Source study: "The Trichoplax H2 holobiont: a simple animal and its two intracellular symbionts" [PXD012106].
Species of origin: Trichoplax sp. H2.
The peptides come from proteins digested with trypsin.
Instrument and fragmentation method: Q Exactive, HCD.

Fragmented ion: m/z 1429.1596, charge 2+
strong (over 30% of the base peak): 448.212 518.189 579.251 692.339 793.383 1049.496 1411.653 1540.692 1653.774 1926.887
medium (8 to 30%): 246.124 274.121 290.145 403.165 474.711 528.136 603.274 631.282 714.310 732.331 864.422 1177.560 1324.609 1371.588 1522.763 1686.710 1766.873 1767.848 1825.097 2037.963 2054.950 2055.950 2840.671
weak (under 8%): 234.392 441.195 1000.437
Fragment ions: y5 (579.251); y4 (448.212); y13 (1411.653); y7 (793.383); y14 (1540.692); y6 (692.339); y15 (1653.774); y10 (1049.496); b4 (518.189); y17 (1926.887); y8 (864.422); b5 (631.282); y11 (1177.560); y18+i (2055.950); a2 (246.124); a5 (603.274); y18-NH3 (2037.963); y12 (1324.609); b3 (403.165); b2 (274.121); y2 (290.145); y18 (2054.950); b6-H2O (714.310); y16 (1766.873); b6 (732.331)
Candidates:
#1 C[+57.0215]LEDLTAQC[+57.0215]ILESFQNAATIMSADR: high
Mods: carbamidomethylation on C1 and carbamidomethylation on C9
Chemical formula: C118H193N33O43S3
Calculated mass: 2856.3092 Da
Error: -1.6 ppm
Bond coverage: 20 of 24
Source protein: Uncharacterized protein (TRIADDRAFT_24576, B3RTK8)
Location: 173-197
Residues whose order the peaks leave open: C1-L2, N16-A17, S22-A23, D24-R25